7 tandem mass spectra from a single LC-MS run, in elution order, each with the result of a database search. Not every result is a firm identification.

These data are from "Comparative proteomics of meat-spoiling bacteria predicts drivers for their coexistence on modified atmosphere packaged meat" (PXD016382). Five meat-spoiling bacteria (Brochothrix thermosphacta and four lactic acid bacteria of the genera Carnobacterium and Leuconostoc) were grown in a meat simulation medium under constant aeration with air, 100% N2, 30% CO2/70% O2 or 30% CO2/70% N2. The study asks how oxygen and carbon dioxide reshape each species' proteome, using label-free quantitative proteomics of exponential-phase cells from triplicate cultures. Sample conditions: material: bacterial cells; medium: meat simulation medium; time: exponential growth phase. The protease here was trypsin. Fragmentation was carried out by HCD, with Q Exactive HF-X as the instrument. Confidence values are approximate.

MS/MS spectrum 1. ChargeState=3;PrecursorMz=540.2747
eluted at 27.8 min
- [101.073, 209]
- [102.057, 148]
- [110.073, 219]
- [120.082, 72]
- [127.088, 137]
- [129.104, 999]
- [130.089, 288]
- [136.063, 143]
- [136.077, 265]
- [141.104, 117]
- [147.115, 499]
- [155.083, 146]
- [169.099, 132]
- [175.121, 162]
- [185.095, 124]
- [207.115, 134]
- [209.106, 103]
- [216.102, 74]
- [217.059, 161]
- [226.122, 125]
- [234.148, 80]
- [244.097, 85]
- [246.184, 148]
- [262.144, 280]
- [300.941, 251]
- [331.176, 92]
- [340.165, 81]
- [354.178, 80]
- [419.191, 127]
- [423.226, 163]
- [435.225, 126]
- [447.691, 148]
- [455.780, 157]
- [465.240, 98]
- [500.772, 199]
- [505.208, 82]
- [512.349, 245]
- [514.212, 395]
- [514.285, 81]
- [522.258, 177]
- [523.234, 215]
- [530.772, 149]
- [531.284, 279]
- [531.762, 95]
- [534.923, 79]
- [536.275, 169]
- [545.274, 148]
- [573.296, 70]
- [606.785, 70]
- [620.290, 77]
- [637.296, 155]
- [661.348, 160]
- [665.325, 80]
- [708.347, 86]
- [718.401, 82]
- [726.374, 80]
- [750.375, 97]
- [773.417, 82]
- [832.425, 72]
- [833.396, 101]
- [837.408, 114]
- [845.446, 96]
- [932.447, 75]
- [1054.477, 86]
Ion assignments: 147.115 = y1 +K; 522.258 = y4 +DIM[+15.9949]; 637.296 = y5 +D; 750.375 = y6 +I; 837.408 = y7 +S; 129.104 = y1-H2O; 130.089 = y1-NH3; 573.296 = y5-CH4SO; 101.073 = imm. Q; 110.073 = imm. H
Interpretation: LKHQNC[+57.0215]SIDDIM[+15.9949]K as its M+1 isotope
Est. probability: 0.85

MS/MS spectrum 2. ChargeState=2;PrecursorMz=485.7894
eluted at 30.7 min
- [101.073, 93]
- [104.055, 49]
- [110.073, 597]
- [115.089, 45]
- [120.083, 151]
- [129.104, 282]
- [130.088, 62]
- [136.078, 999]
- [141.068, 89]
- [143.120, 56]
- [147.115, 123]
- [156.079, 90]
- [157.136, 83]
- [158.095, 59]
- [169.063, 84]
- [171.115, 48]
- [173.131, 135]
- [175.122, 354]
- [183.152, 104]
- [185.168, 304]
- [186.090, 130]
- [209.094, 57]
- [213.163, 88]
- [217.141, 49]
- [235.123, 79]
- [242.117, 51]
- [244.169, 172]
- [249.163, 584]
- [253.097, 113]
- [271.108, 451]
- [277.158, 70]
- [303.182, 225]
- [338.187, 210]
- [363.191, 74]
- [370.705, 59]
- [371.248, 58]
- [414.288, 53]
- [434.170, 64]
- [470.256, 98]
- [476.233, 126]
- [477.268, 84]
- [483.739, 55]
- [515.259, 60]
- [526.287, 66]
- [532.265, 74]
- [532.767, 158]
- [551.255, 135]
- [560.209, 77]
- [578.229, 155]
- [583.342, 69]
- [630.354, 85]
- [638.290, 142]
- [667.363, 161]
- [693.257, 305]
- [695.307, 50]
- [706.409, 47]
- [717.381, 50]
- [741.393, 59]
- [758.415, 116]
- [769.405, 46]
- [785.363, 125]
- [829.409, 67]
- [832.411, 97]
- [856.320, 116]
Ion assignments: 147.115 = y1 +K; 244.169 = y2 +P; 630.354 = y6; 758.415 = y7 +Q; 213.163 = b2 +IV; 129.104 = y1-H2O; 130.088 = y1-NH3; 741.393 = y7-NH3; 370.705 = y7-H2O++; 185.168 = a2; 101.073 = imm. Q
Interpretation: IVQASEVPK
Est. probability: 0.60

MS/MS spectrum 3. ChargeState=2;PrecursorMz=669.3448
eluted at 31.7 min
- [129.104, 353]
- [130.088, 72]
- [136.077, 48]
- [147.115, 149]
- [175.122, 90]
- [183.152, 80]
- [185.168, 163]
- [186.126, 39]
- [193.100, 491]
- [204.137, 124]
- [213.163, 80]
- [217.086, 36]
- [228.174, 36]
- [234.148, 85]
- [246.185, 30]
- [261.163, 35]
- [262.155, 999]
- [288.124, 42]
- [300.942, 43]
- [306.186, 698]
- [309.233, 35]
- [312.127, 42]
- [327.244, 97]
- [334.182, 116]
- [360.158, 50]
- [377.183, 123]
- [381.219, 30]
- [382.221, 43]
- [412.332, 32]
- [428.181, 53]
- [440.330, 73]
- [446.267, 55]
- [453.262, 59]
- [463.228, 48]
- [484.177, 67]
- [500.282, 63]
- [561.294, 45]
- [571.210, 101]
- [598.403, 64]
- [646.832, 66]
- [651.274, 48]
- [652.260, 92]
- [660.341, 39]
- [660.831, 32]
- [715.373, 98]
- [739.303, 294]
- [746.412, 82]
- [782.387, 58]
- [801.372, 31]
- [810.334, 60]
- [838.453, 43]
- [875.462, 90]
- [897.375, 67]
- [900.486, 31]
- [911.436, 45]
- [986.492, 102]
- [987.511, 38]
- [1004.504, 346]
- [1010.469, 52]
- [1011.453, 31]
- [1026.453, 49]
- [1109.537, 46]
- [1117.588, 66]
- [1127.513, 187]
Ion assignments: 147.115 = y1 +K; 204.137 = y2 +G; 446.267 = y4 +LE; 561.294 = y5 +D; 746.412 = y7 +GK; 875.462 = y8 +E; 1004.504 = y9 +E; 1117.588 = y10 +I; 334.182 = b2 +[+57.0215]-YI; 463.228 = b3 +E; 129.104 = y1-H2O; 130.088 = y1-NH3; 186.126 = y2-H2O; 986.492 = y9-H2O; 193.100 = a1; 306.186 = a2; 660.341 = precursor-H2O++; 660.831 = precursor-NH3++; 136.077 = imm. Y
Interpretation: [+57.0215]-YIEEGKDLEGK
Est. probability: 0.85

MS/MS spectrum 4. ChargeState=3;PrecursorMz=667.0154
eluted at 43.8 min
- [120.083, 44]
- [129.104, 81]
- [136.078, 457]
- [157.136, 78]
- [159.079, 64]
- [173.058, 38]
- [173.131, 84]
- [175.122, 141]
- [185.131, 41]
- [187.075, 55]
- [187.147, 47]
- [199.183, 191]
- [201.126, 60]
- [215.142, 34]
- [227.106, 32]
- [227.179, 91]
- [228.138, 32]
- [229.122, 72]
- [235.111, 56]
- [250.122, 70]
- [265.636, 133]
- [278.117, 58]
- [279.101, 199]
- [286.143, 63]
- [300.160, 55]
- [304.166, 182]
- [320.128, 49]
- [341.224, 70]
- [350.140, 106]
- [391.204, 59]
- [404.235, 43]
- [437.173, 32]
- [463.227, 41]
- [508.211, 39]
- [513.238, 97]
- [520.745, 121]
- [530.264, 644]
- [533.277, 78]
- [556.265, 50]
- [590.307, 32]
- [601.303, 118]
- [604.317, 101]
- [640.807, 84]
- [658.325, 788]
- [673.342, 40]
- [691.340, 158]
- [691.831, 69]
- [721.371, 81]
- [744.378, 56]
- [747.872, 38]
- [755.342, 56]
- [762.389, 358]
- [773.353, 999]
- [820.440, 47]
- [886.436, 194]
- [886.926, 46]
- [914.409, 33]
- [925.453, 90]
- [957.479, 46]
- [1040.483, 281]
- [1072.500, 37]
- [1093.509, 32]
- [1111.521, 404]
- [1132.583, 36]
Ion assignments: none made
Interpretation: none found

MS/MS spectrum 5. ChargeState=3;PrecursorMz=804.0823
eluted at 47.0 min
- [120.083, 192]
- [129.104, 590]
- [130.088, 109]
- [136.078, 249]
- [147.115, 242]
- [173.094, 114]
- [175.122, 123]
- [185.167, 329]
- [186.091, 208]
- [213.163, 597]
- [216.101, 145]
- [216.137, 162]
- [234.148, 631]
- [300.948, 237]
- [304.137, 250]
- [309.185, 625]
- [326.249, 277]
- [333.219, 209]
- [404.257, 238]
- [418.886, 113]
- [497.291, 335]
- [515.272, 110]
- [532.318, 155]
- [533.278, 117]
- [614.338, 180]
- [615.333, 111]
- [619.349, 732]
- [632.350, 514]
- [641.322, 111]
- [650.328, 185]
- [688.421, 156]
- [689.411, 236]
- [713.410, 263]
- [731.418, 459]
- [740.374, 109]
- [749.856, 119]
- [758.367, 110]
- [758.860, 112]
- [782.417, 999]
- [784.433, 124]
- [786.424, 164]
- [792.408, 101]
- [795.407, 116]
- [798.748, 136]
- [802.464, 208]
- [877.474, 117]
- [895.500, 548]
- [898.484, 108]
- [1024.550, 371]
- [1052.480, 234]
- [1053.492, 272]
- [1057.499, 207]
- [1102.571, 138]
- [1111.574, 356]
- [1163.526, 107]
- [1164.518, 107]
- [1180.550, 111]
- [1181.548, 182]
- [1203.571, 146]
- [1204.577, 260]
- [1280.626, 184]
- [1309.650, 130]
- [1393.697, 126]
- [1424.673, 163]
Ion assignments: 147.115 = y1 +K; 234.148 = y2 +S; 333.219 = y3 +V; 404.257 = y4 +A; 532.318 = y5 +Q; 619.349 = y6 +S; 782.417 = y7 +Y; 895.500 = y8 +L; 1024.550 = y9 +E; 1111.574 = y10 +S; 533.278 = b5; 632.350 = b6 +V; 731.418 = b7 +V; 802.464 = b8 +A; 1102.571 = b11 +NAD; 650.328 = b13++ +NT[-18.0106]; 758.367 = b15++ +SE; 129.104 = y1-H2O; 130.088 = y1-NH3; 216.137 = y2-H2O; 515.272 = b5-H2O; 614.338 = b6-H2O; 713.410 = b7-H2O; 898.484 = b9-H2O; 641.322 = b13-H2O++; 749.856 = b15-NH3++; 186.091 = internal-AN; 216.101 = internal-SQ; 120.083 = imm. F; 136.078 = imm. Y
Interpretation: KFDAAVVANADNT[-18.0106]SELYSQAVSK
Est. probability: 0.75
Alternative assignments: KFDAAVVANAD[-18.0106]NTSELYSQAVSK (confidence 0.10)

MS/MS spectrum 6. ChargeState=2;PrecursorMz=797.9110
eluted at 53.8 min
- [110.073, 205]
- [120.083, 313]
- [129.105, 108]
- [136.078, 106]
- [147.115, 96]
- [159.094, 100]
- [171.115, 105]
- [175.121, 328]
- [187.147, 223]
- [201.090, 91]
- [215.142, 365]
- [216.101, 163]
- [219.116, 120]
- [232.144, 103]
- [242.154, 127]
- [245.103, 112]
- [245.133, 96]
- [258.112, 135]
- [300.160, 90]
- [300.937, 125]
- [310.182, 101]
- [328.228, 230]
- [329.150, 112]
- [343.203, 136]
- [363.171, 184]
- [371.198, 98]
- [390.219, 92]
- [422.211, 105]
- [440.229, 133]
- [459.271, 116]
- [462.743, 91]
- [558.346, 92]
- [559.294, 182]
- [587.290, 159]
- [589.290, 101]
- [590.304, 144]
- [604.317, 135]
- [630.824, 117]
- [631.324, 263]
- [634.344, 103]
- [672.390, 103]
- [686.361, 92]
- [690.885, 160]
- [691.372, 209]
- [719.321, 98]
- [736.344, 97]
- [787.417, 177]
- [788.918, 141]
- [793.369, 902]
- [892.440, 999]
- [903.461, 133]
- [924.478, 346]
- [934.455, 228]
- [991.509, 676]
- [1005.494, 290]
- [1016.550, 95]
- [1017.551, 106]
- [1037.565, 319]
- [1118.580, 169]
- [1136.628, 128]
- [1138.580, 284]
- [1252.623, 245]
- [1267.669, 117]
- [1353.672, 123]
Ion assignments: 175.121 = y1 +R; 232.144 = y2 +G; 390.219 = y4 +SA; 736.344 = y6 +W[+31.9898]Q; 793.369 = y7 +G; 892.440 = y8 +V; 991.509 = y9 +V; 1138.580 = y10 +F; 1252.623 = y11 +N; 1353.672 = y12 +T; 242.154 = b3 +AGI; 343.203 = b4 +T; 604.317 = b6 +NF; 719.321 = y6-NH3; 587.290 = b6-NH3; 686.361 = b7-NH3; 171.115 = internal-GI; 187.147 = internal-IT-CO; 215.142 = internal-IT; 216.101 = internal-TN; 363.171 = internal-TNF; 120.083 = imm. F; 159.094 = imm. W
Interpretation: AGITNFVVGW[+31.9898]QSAGR
Est. probability: 0.85

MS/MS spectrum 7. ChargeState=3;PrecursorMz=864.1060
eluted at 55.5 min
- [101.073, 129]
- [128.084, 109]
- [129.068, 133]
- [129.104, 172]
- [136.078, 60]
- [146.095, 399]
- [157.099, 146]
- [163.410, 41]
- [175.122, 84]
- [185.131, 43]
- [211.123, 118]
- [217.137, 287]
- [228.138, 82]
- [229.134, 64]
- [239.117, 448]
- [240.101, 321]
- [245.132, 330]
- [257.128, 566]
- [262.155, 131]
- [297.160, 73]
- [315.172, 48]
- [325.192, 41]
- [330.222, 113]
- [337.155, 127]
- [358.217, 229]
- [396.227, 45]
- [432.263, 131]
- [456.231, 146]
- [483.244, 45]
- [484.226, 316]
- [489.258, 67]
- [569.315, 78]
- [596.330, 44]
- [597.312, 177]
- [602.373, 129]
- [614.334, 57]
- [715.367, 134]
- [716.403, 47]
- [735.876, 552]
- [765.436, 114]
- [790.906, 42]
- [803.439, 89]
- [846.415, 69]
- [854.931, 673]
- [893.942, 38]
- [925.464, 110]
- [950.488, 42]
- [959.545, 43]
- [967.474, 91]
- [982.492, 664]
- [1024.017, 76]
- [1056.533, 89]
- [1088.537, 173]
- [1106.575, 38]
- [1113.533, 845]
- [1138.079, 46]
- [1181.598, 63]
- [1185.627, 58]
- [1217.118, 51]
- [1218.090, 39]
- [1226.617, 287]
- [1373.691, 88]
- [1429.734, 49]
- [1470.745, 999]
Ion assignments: 175.122 = y1 +R; 716.403 = y6; 967.474 = y15++; 1024.017 = y16++ +L; 1088.537 = y17++ +E; 1138.079 = y18++ +V; 1181.598 = y19++ +S; 1217.118 = y20++ +A; 157.099 = b2 +GV; 228.138 = b3 +A; 315.172 = b4 +S; 803.439 = b8; 959.545 = b9 +R; 893.942 = b15++; 1056.533 = y17-CH4SO++; 297.160 = b4-H2O; 396.227 = b5-H2O; 129.104 = a2; 101.073 = imm. Q; 136.078 = imm. Y
Interpretation: GVASVELFRPEYYQM[+15.9949]SAEEVIR as its M+1 isotope
Est. probability: 0.90